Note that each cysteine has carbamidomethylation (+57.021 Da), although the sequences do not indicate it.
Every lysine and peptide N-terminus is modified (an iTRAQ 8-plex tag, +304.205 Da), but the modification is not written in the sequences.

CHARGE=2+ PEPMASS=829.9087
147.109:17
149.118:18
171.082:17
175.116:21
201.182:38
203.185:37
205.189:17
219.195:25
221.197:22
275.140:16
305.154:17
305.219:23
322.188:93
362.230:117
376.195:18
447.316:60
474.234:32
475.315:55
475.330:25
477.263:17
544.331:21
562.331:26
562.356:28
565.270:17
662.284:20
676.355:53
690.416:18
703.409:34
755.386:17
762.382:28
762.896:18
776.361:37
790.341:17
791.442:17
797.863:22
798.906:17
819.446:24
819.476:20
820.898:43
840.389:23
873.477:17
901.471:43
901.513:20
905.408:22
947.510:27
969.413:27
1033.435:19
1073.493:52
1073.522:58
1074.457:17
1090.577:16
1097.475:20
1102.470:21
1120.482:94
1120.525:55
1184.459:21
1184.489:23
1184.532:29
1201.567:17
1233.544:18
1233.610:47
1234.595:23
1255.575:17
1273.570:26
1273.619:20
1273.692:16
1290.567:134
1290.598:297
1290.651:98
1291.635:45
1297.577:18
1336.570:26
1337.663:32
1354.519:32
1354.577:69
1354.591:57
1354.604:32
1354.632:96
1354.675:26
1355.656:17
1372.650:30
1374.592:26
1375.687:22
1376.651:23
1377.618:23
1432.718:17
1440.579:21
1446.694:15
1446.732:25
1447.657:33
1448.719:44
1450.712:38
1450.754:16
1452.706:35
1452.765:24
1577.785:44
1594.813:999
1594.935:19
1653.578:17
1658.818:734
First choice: GISQEQM[Oxidation]NEFR (good)
Modifications: oxidation on M7
Elemental formula: C62[13C]7H111N20[15N]O24S
Calculated monoisotopic mass: 1657.8037 Da
Error: -0.5 ppm
Intensity explained: 13%
Bond coverage: 9 of 10
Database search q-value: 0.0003
Protein: Actinin alpha 1 (ACTN1, A0ABI8ADT8)
Residues: 751-761
Precursor neutral mass: 1657.803 Da
Order not shown by the fragments: N8-E9
Fragment assignments:
175.116	y1
322.188	y2
362.230	b1
447.316	a2
475.315	b2
544.331	b3-18
562.356	b3
565.270	y4
690.416	b4
776.361	y6-64
819.446	b5
820.898	parent-18^2
905.408	y7-64
947.510	b6
969.413	y7
1097.475	y8
1184.489	y9
1273.619	b9-64
1297.577	y10

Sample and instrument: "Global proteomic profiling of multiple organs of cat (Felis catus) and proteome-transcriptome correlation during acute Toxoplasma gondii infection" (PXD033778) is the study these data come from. The sample analysed here came from Felis catus. Experimental condition: time: 7 days post-infection. The protease here was trypsin. Instrument: TripleTOF 5600.